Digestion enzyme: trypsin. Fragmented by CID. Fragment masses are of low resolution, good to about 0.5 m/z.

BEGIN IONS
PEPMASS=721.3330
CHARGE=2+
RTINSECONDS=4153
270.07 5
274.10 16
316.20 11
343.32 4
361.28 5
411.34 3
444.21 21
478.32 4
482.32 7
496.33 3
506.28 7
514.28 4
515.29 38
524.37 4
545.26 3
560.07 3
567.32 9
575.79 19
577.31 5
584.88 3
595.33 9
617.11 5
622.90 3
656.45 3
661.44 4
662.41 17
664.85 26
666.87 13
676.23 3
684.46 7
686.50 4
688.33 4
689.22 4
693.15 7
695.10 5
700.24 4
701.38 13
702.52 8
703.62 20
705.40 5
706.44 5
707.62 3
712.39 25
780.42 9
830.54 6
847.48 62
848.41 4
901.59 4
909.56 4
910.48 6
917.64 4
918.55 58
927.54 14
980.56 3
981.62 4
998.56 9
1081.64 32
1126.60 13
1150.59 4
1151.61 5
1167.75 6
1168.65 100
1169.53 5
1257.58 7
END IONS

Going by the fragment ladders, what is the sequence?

Precursor neutral mass is 1440.651 Da (m/z 721.3330, charge state 2+).

The y-ion series, read from the C-terminus, with a start of 19.018 (water plus a proton):
y2 316.20: +297.18 = a gap that could be C(+57.02) + H
y3 444.21: +128.01 = K/Q
y4 515.29: +71.08 = A
y5 662.41: +147.12 = F
y7 847.48: +185.07 = a gap that could be A + N, or G + K/Q
y8 918.55: +71.07 = A
y9 1081.64: +163.09 = Y
y10 1168.65: +87.01 = S
How far from the last y ion to MH+? 273.01 = a gap that could be C(+57.02) + L/I, or S + W

The b ladder begins at 1.007 (a proton) and is read from the N-terminus:
b2 274.10: +273.09 = a gap that could be C(+57.02) + L/I, or S + W
b3 361.28: +87.18 = S
b4 524.37: +163.09 = Y
b5 595.33: +70.96 = A
b7 780.42: +185.09 = a gap that could be A + N, or G + K/Q
b8 927.54: +147.12 = F
b9 998.56: +71.02 = A
b10 1126.60: +128.04 = K/Q
b11 1257.58: +130.98 = M
Between the last b ion and the whole peptide (MH+ - H2O): 166.07 = an unassigned stretch

That gives {273.09}SYA{185.09}FA(K/Q)M{166.07}; these steps do not settle the rest.

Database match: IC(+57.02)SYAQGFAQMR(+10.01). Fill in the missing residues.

The gap of 273.09 is IC(+57.02), calculated 273.115.
The gap of 185.09 is QG, calculated 185.080.
The gap of 166.07 is R(+10.01), calculated 166.109.
The peptide's calculated mass is 1440.652 Da.

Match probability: 0.99
What each peak is: 1168.65 [y10], 847.48 [y7], 918.55 [y8], 515.29 [y4], 1081.64 [y9], 664.85 [y11^2], 712.39 [prec-H2O^2], 444.21 [y3], 662.41 [y5], 274.10 [b2], 927.54 [b8], 701.38 [y6-H2O], 1126.60 [b10], 316.20 [y2], 998.56 [b9], 595.33 [b5], 567.32 [a5], 780.42 [b7], 506.28 [b4-H2O], 1257.58 [b11], 830.54 [y7-NH3], 910.48 [b8-NH3], 361.28 [b3], 1169.53 [y10 isotope], 577.31 [b5-H2O], 706.44 [b6-NH3], 705.40 [b6-H2O], 1151.61 [y10-NH3], 343.32 [b3-H2O], 909.56 [b8-H2O], 901.59 [y8-NH3], 1150.59 [y10-H2O], 524.37 [b4], 848.41 [y7 isotope], 980.56 [b9-H2O], 584.88 [y10^2], 496.33 [a4]